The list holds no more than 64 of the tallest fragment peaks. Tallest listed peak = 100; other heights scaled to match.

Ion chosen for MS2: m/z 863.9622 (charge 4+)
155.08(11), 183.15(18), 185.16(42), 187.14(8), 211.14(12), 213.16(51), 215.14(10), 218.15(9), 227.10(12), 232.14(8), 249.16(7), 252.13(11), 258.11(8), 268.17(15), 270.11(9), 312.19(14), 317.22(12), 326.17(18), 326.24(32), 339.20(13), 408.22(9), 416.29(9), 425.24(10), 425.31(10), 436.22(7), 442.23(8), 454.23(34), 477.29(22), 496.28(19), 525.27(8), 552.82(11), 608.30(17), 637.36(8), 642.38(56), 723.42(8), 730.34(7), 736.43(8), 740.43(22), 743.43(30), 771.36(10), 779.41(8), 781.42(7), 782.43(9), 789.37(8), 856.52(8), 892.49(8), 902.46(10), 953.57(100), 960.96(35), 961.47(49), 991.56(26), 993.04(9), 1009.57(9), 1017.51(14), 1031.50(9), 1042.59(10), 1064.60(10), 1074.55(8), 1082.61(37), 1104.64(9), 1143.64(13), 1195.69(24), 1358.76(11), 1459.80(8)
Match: VILVNSNPATIMTDPGLADATYIEPITPEVVAK - 99%
Modified residues: none; Chemical formula: C155H254N36O50S; Monoisotopic mass: 3451.8160 Da; Explained intensity: 70%; Stretches of unproven order: V1-I2, N5-N7, P8-T10, I11-A20, P28-E29, A32-K33
Assignments: 155.08 internal PG | 183.15 internal PI-CO | 185.16 a2 | 187.14 internal TI-CO | 211.14 internal PI | 213.16 b2 | 215.14 internal TI | 218.15 y2 | 227.10 internal EP | 258.11 internal ADA | 268.17 internal PGL | 270.11 internal DPG | 312.19 internal PIT | 317.22 y3 | 326.17 internal PEV | 326.24 b3 | 339.20 internal PGLA | 416.29 y4 | 425.24 internal PEVV | 425.31 b4 | 454.23 internal PGLAD | 477.29 y9++ | 525.27 internal PGLADA | 637.36 internal PITPEV | 642.38 y6 | 740.43 b7 | 743.43 y7 | 856.52 y8 | 953.57 y9 | 991.56 b10-H2O | 1009.57 b10 | 1064.60 y10-H2O | 1082.61 y10 | 1104.64 b11-H2O | 1195.69 y11 | 1358.76 y12 | 1459.80 y13

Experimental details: The study covers Alteromonas macleodii and Ruegeria pomeroyi DSS-3. Sample details: strain: DSS-3; material: cells; medium: glucose + acetate. The proteins underwent trypsin digestion. Spectra from Orbitrap Fusion.